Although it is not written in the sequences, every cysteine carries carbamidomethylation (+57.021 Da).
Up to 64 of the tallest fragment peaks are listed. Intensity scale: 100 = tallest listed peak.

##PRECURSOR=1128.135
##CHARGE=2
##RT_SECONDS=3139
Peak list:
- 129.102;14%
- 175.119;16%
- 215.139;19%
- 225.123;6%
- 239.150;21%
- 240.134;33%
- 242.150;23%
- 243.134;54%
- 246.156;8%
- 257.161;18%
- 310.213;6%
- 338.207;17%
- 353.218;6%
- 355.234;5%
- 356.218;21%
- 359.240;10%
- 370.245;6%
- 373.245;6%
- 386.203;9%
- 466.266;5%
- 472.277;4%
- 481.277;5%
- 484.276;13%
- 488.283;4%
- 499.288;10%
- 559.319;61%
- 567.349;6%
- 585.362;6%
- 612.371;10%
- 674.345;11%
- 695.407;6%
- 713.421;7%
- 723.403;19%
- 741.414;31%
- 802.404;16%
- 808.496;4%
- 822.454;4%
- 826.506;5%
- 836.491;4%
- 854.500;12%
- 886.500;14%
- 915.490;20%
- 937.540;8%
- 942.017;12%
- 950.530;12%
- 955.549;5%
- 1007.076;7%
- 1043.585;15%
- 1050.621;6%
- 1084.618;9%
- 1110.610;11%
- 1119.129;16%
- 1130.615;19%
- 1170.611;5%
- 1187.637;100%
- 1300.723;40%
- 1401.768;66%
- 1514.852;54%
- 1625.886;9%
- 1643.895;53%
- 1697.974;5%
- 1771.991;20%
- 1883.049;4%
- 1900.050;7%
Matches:
1. ELIQKELTIGSKLQDAEIAR 0.99
Molecular formula: C98H171N27O33 | Protein match: Protein S100-A6 (S100A6, P06703) | Protein positions: 36-55 | Organism: Homo sapiens | Precursor neutral mass: 2254.255 Da | Residues whose order the peaks leave open: E1-L2
Fragment ions:
1187.64,y11
1401.77,y13
559.32,y5
1514.85,y14
243.13,b2
1643.90,y15
1300.72,y12
741.41,b6
242.15,IQ internal
356.22,b3
915.49,y8
1771.99,y16
215.14,a2
723.40,b6-H2O
1130.62,y10
257.16,QK internal
338.21,b3-H2O
175.12,y1
802.40,y7
1119.13,p-H2O(2+)
1043.59,y9
886.50,y16(2+)
484.28,b4
854.50,b7
942.02,y17-NH3(2+)
950.53,y17(2+)
674.35,y6
359.24,y3
612.37,b5
499.29,IQKE internal
386.20,QKE internal
1625.89,y15-H2O
246.16,y2
937.54,b8-H2O
1007.08,y18(2+)
1900.05,y17
713.42,a6
225.12,b2-H2O
370.25,IQK internal
1050.62,b9-H2O
1170.61,y11-NH3
955.55,b8
355.23,LIQ internal
466.27,b4-H2O
826.51,a7
472.28,KELT internal
488.28,y4
822.45,y15(2+)
836.49,b7-H2O

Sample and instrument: Taxonomy: Homo sapiens. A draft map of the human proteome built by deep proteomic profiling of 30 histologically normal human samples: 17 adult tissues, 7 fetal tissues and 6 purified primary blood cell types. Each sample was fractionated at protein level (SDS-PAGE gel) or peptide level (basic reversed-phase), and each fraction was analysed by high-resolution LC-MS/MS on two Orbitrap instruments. Experimental condition: clinical group: histologically normal; time: fetal; material: ovary; extract: basic reversed-phase peptide fractionation; method: basic reversed-phase fractionation, LTQ Orbitrap Elite; fraction: 10. Proteolysis was carried out with trypsin. Fragmented using HCD.